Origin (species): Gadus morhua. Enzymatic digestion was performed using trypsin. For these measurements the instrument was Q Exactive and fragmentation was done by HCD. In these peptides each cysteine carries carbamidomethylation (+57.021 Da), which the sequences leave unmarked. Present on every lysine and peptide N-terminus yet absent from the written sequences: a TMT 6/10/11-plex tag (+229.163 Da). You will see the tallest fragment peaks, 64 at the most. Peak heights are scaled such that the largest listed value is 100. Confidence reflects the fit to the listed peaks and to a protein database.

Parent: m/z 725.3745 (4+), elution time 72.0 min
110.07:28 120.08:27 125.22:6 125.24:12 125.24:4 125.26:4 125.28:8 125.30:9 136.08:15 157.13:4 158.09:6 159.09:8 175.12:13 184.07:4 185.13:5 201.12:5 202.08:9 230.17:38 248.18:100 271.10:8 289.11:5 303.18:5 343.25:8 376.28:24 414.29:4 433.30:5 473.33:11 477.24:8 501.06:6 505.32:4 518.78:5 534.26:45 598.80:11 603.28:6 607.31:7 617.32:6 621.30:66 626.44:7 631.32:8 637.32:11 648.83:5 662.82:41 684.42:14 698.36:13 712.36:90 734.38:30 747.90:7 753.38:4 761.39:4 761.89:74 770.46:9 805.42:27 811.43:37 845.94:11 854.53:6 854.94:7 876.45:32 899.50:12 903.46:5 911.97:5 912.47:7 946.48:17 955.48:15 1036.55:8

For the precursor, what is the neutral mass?
Multiplying (m/z − 1.00728) by 4 gives a neutral mass of 2897.469 Da.

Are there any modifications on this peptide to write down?
The answer is no.

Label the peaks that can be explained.
175.12 -> y1 +R | 303.18 -> y3 +AG | 477.24 -> y5 +SS | 534.26 -> y6 +G | 621.30 -> y7 +S | 734.38 -> y8 +L | 805.42 -> y9 +A | 876.45 -> y10 +A | 343.25 -> b1 +L | 414.29 -> b2 +A | 899.50 -> b6 | 1036.55 -> b7 +H | 518.78 -> b7++ | 598.80 -> b8++ +C | 662.82 -> b9++ +Q | 712.36 -> b10++ +V | 761.89 -> b11++ +V | 811.43 -> b12++ +V | 854.94 -> b13++ +S | 911.97 -> b14++ +N | 955.48 -> b15++ +S | 158.09 -> y1-NH3 | 603.28 -> y7-H2O | 753.38 -> b11-NH3++ | 845.94 -> b13-H2O++ | 946.48 -> b15-H2O++ | 157.13 -> int LA-CO | 184.07 -> int SN-H2O | 185.13 -> int LA | 201.12 -> int SL | 202.08 -> int SN | 271.10 -> int SNS-H2O | 289.11 -> int SNS | 110.07 -> immonium H | 159.09 -> immonium W | 230.17 -> whole tag | 912.47 -> b14++ iso1

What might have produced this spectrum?
LANGWQHCQVVVSNSLAALSGSSAGR
Reliability: near certain

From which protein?
Alpha-mannosidase (man2b1, A0A8C5B9W1), residues 460 to 485.

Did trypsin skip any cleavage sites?
None were missed.

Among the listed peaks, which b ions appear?
b1, b2, b6, b7, b8, b9, b10, b11, b12, b13, b14 and b15.